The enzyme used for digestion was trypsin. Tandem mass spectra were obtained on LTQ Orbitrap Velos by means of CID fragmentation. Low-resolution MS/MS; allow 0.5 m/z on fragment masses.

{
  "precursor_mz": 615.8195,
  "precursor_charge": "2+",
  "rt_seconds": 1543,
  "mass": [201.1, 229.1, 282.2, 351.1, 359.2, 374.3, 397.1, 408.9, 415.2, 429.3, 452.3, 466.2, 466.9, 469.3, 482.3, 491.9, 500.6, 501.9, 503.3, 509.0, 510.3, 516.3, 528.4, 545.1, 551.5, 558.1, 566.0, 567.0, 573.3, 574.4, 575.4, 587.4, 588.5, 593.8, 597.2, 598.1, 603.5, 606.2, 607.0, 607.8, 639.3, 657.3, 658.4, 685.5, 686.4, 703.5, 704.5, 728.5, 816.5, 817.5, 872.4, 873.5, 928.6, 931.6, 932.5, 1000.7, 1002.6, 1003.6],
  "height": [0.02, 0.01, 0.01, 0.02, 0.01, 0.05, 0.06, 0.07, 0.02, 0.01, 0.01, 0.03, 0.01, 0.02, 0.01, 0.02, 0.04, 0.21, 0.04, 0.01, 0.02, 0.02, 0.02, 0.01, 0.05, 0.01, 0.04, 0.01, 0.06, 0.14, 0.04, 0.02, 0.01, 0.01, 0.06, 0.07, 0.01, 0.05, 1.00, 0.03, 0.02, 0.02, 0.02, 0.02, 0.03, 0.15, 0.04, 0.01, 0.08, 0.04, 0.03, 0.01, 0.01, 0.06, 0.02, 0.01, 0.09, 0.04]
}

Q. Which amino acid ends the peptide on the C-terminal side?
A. It is arginine (R).

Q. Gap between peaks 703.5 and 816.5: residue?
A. A difference of 113.0 is observed; it matches leucine or isoleucine (L/I), residue mass 113.1.

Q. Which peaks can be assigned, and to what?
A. 374.3 = y3; 503.3 = y4; 574.4 = y5; 703.5 = y6; 816.5 = y7; 408.9 = y7 2+; 931.6 = y8; 466.2 = y8 2+; 1002.6 = y9; 501.9 = y9 2+; 551.5 = y10 2+; 657.3 = b6; 686.4 = y6-NH3; 397.1 = b4-H2O; 607.0 = prec-H2O 2+; 575.4 = y5 13C; 704.5 = y6 13C; 817.5 = y7 13C; 932.5 = y8 13C; 1003.6 = y9 13C

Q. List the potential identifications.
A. EVADLEAEAKR
Confidence: 99%

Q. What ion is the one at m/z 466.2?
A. The signal at m/z 466.2 is annotated y8 2+: the last 8 residues (DLEAEAKR), charge 2+.

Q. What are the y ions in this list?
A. y3, y4, y5, y6, y7, y8, y9 and y10.